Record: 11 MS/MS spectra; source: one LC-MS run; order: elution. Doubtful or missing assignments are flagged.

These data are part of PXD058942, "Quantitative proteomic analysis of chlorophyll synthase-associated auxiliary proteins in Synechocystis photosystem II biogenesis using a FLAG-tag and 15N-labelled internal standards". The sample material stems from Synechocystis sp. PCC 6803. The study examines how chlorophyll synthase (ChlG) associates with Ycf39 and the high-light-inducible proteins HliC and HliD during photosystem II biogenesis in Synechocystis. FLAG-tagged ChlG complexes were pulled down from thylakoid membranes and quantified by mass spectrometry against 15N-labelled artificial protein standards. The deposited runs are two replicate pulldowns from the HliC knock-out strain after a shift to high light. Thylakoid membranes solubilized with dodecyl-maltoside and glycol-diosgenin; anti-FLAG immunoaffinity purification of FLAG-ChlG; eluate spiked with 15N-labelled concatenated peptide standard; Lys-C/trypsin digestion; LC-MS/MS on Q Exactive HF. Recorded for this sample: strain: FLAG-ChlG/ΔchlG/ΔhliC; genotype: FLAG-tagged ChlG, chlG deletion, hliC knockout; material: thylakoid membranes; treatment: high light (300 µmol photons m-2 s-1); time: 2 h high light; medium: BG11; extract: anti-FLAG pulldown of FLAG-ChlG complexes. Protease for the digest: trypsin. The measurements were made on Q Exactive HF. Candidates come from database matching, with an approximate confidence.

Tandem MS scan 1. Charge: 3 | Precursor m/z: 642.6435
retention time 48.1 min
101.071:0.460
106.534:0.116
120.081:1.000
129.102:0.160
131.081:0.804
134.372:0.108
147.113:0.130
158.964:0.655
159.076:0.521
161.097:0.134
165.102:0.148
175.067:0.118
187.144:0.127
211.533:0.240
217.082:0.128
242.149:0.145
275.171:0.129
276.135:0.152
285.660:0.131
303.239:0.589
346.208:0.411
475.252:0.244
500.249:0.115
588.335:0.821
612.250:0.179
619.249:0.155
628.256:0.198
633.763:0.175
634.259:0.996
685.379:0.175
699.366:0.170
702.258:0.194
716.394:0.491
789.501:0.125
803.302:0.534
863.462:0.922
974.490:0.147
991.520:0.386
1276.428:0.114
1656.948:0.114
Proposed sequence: SASEDTETLQFQLEAQK isolated at M+1
How sure: firm
Other candidates: -
Molecular formula: C81H129N21O33
Calculated mass: 1923.9062 Da
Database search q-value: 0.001
Protein: Sll1665 protein (sll1665, P72805)
Peak identities: 120.081: F immonium, 863.462: y7, 588.335: y5, 131.081: a2, 803.302: b8-H2O, 159.076: b2, 716.394: y6, 101.071: Q immonium, 346.208: y3, 991.520: y8, 475.252: y4, 702.258: b7-H2O, 699.366: y6-NH3, 129.102: y1-H2O, 276.135: int(QF), 974.490: y8-NH3, 242.149: int(LQ), 147.113: y1, 275.171: y2, 217.082: int(SE)

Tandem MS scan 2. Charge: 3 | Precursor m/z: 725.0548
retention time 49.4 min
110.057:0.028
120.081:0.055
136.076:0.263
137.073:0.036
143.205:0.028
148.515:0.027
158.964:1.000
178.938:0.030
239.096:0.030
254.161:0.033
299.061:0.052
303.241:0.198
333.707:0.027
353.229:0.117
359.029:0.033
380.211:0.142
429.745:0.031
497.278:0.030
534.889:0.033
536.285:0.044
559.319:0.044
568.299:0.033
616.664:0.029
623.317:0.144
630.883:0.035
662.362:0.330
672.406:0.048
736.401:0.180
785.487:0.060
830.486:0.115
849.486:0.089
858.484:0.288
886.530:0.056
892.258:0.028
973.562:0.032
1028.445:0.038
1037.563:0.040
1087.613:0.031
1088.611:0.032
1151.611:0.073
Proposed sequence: RPVPPDPVYNSTLLSM[Oxidation]TIR isolated at M+1
How sure: firm
Other candidates: -
Molecular formula: C96H158N26O29S
Calculated mass: 2171.1409 Da
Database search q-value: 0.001
Protein: Small ribosomal subunit protein uS7 (rpsG, P74229)
Peak identities: 662.362: b6, 858.484: b8, 136.076: Y immonium, 736.401: y6, 623.317: y5, 380.211: b7 2+, 353.229: b3, 830.486: a8, 849.486: y7, 1151.611: y10, 785.487: y7-CH4SO, 886.530: y8-CH4SO, 672.406: y6-CH4SO, 559.319: y5-CH4SO, 536.285: y4, 1037.563: y9, 568.299: b10 2+, 254.161: b2, 1088.611: y10-CH4SO isotope, 973.562: y9-CH4SO, 1087.613: y10-CH4SO, 429.745: b8 2+

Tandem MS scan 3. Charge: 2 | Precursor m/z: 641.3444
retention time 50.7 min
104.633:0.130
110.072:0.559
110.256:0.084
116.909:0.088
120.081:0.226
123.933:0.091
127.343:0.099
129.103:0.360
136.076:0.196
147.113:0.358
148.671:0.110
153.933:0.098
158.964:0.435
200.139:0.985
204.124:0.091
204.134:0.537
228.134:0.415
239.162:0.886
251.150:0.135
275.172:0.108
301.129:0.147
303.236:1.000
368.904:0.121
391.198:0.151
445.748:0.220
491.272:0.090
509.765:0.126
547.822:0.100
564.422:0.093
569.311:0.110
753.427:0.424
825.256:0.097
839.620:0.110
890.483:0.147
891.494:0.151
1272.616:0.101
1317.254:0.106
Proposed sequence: NLYHLAFFAGK isolated at M+1
How sure: firm
Other candidates: -
Molecular formula: C63H89N15O14
Calculated mass: 1279.6713 Da
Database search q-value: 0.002
Protein: Large ribosomal subunit protein bL25 (rplY, P73289)
Peak identities: 200.139: a2, 110.072: H immonium, 204.134: y2, 753.427: y7, 228.134: b2, 129.103: y1-H2O, 147.113: y1, 120.081: F immonium, 445.748: y8 2+, 136.076: Y immonium, 391.198: b3, 891.494: y8 isotope, 301.129: int(YH), 890.483: y8, 251.150: int(HL), 569.311: y5, 275.172: y3

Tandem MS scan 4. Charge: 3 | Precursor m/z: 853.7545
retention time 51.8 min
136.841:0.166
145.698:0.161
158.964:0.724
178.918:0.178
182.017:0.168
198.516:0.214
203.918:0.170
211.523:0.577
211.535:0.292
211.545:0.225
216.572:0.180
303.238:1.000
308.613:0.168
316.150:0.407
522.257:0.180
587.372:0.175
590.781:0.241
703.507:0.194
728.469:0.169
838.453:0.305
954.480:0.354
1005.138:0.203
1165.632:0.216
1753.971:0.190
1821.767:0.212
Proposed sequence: SDIFSTGENNQTVVEVHVLQGER isolated at M+1
How sure: tentative
Other candidates: -
Peak identities: 316.150: b3, 954.480: y17 2+, 838.453: y7, 1165.632: y10

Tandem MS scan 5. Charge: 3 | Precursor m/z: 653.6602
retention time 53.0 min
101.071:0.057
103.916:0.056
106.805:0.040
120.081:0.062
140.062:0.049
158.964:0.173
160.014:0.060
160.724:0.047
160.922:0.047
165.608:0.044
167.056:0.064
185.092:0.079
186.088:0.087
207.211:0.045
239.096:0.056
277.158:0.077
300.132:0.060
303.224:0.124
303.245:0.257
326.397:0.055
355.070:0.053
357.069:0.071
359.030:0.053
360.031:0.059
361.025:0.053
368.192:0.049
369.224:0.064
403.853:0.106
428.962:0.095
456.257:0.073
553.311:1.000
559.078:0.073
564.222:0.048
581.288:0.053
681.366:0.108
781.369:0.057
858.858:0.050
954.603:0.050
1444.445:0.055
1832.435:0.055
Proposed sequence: ANNLATSFTEDLQPSPPR isolated at M+1
How sure: good
Other candidates: -
Molecular formula: C84H132N24O30
Calculated mass: 1956.9541 Da
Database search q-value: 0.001
Protein: Penicillin-binding protein 4 (pbp, P74200)
Peak identities: 553.311: y5, 681.366: y6, 186.088: b2, 185.092: int(PS), 277.158: y5 2+, 456.257: y4, 369.224: y3, 120.081: F immonium, 300.132: b3, 101.071: Q immonium

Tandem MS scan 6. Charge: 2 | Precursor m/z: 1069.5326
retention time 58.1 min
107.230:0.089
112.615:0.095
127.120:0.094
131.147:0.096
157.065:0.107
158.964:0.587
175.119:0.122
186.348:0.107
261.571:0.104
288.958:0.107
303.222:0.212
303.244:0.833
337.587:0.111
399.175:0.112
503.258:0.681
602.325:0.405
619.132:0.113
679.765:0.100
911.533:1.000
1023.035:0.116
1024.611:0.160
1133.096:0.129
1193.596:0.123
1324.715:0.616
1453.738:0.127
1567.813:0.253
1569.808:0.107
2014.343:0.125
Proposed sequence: AFSTYNEGENLPLVVGGVDR isolated at M+1
How sure: good
Other candidates: -
Molecular formula: C94H145N25O32
Calculated mass: 2136.0487 Da
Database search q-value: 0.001
Protein: Sll1830 protein (sll1830, P73120)
Peak identities: 911.533: y9, 503.258: y5, 1324.715: y13, 602.325: y6, 1567.813: y15, 1024.611: y10, 1453.738: y14, 175.119: y1

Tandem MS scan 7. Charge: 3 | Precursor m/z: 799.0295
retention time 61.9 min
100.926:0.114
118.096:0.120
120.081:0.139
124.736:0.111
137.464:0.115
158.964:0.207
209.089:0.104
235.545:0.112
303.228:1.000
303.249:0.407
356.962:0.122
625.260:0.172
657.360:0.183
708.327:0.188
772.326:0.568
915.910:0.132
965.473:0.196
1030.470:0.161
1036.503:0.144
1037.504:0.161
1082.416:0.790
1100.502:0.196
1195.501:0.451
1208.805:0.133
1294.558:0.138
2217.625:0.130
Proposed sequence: YDYHFSPGDIVAGTVFSM[Oxidation]ESR isolated at M+1
How sure: good
Other candidates: -
Molecular formula: C107H152N26O35S
Calculated mass: 2393.0634 Da
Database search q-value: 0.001
Protein: Small ribosomal subunit protein bS1A (rps1A, P73530)
Peak identities: 1082.416: b9, 772.326: y6, 1195.501: b10, 1100.502: y10, 708.327: y6-CH4SO, 625.260: y5, 1037.504: y10-CH4SO isotope, 1036.503: y10-CH4SO, 120.081: F immonium, 1294.558: b11

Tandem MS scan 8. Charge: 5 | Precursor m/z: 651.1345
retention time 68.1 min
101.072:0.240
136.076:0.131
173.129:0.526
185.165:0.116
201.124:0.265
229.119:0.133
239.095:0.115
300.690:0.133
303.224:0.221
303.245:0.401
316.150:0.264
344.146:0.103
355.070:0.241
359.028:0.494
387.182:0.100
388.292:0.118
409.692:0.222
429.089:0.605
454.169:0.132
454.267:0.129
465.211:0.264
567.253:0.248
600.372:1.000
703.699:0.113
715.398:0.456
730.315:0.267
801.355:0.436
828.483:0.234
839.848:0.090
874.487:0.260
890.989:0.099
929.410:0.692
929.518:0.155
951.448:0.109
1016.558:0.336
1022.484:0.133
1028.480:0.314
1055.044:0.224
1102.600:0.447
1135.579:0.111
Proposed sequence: SNDHIYAQVIDDVAQHTLAAASTLDPDLKK isolated at M+2
How sure: good
Other candidates: -
Molecular formula: C141H225N39O49
Calculated mass: 3248.6313 Da
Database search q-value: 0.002
Protein: Large ribosomal subunit protein uL18 (rplR, P73305)
Peak identities: 600.372: y5, 929.410: b8, 715.398: y6, 801.355: b7, 1016.558: y9, 1028.480: b9, 730.315: b6, 201.124: int(ID-CO), 465.211: b8 2+, 567.253: b5, 101.072: Q immonium, 828.483: y7, 1055.044: y20 2+, 229.119: int(ID), 300.690: y5 2+, 454.169: b4, 136.076: Y immonium, 454.267: int(PDLK), 388.292: y3, 703.699: y20 3+, 344.146: int(IDD)

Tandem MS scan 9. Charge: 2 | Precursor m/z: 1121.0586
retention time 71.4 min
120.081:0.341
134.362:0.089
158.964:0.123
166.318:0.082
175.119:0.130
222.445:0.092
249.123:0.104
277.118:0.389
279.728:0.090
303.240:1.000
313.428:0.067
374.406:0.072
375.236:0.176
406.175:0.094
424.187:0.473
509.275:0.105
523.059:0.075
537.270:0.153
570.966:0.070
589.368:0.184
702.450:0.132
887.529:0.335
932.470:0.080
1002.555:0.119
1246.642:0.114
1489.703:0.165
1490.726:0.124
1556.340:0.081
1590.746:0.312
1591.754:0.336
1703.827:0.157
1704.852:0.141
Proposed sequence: EFFILTDENEDGQLTLSIR isolated at M+1
How sure: firm
Other candidates: -
Molecular formula: C99H154N24O35
Calculated mass: 2239.1008 Da
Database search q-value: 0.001
Protein: Small ribosomal subunit protein bS1A (rps1A, P73530)
Peak identities: 424.187: b3, 277.118: b2, 120.081: F immonium, 1591.754: y14 isotope, 887.529: y8, 1590.746: y14, 589.368: y5, 375.236: y3, 1489.703: y13, 1703.827: y15, 537.270: b4, 702.450: y6, 175.119: y1, 1002.555: y9, 509.275: a4, 249.123: a2, 406.175: b3-H2O

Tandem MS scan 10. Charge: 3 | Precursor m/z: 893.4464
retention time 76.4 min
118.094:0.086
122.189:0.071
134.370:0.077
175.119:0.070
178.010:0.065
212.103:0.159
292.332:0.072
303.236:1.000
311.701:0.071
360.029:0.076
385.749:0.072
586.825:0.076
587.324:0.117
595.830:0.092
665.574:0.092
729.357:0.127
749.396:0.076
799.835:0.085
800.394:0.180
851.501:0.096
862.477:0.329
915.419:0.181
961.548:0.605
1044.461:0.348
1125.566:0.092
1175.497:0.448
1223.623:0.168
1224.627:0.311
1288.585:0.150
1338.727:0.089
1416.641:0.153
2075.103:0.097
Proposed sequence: NGVHIIDLVQTAQLMEDAYEYVR isolated at M+1
How sure: firm
Other candidates: -
Molecular formula: C118H185N31O38S
Calculated mass: 2676.3218 Da
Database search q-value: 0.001
Protein: Small ribosomal subunit protein uS2 (rpsB, P74071)
Peak identities: 961.548: b9, 1175.497: y9, 1044.461: y8, 862.477: b8, 915.419: y7, 800.394: y6, 1416.641: y11, 1288.585: y10, 729.357: y5, 587.324: b11-H2O 2+ isotope, 595.830: b11 2+, 586.825: b11-H2O 2+, 749.396: b7, 175.119: y1

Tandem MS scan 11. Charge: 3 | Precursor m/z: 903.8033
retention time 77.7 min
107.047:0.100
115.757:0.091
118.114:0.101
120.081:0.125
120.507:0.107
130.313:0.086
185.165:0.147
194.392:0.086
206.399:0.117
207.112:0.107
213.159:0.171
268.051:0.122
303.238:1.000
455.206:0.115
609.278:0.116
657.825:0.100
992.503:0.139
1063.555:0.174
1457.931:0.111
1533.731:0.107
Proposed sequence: LVSFFQEVSQHSAAIAGTLLGNFDR isolated at M+2
How sure: tentative
Other candidates: -
Peak identities: 1063.555: y10, 213.159: b2, 185.165: a2, 992.503: y9, 120.081: F immonium